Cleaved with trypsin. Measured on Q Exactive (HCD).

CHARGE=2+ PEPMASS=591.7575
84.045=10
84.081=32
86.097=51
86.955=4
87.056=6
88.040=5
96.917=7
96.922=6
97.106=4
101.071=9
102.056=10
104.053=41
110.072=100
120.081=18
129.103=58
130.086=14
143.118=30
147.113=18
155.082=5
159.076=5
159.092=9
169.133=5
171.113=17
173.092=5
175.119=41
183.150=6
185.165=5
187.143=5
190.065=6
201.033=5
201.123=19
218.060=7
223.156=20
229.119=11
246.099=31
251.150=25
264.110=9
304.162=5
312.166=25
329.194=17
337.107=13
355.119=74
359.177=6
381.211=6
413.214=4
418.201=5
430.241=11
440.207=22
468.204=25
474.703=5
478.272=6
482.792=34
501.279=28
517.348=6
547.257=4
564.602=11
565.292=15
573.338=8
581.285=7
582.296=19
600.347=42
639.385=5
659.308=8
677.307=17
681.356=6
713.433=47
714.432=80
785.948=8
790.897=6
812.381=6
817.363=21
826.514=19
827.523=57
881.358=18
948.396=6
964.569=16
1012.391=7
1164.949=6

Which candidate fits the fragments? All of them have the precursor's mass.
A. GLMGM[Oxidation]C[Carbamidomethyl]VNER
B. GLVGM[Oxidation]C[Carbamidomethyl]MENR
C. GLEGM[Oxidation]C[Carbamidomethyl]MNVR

The answer is A, GLMGM[Oxidation]C[Carbamidomethyl]VNER. Matching b and y ions: 8 for A, 4 for B and 3 for C.

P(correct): 0.99
Peak annotations:
mz,ion
84.045,Imm-E-H2O
86.097,Imm-L/I
87.056,Imm-N
102.056,Imm-E
104.053,Imm-M
143.118,a2
171.113,b2
175.119,y1
304.162,y2
359.177,b4
418.201,y3
677.307,y5
817.363,y7-CH4SO
881.358,y7
1012.391,y8
Apparently also in the isolation window: GC[Carbamidomethyl]HLLVATPGR (2+, m/z 590.82): b2 218.060, y3 329.194, b3 355.119, y4 430.241, b4 468.204, y5 501.279, b5 581.285, y6 600.347, y7 713.433, y8 826.514